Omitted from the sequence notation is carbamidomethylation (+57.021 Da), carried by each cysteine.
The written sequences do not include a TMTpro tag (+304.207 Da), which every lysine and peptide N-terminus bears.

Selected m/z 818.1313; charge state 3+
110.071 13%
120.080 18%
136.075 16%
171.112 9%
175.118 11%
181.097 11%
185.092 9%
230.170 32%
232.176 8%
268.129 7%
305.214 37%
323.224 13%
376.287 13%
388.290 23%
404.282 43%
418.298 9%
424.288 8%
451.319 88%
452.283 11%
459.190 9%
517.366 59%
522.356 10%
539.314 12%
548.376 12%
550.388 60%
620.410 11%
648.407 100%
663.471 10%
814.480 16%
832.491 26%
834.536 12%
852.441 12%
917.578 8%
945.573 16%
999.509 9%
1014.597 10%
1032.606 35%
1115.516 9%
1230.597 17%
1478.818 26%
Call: VLMPSLSPTMEQGNIVK, probability 0.99
Calculated mass: 2451.3726 Da | Mass error: -0.2 ppm | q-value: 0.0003 | From protein: Pyruvate dehydrogenase protein X component, mitochondrial (Pdhx, Q8BKZ9) | Location: 59-75 | Observed mass: 2451.372 Da | Stretches of unproven order: P4-S5, P8-Q12, G13-N14
Assignments:
int. PS	185.092
whole tag	305.214
a1	376.287
b1	404.282
y1	451.319
int. PTME	459.190
b2	517.366
y2	550.388
a3	620.410
b3	648.407
y3	663.471
b5-18	814.480
b5	832.491
y5	834.536
a6	917.578
b6	945.573
b7-18	1014.597
b7	1032.606

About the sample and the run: Species: Mus musculus. Sample details: material: chondrocytes; extract: total protein (unenriched); fraction: 06. Digestion: trypsin. Acquisition was done on Orbitrap Fusion Lumos.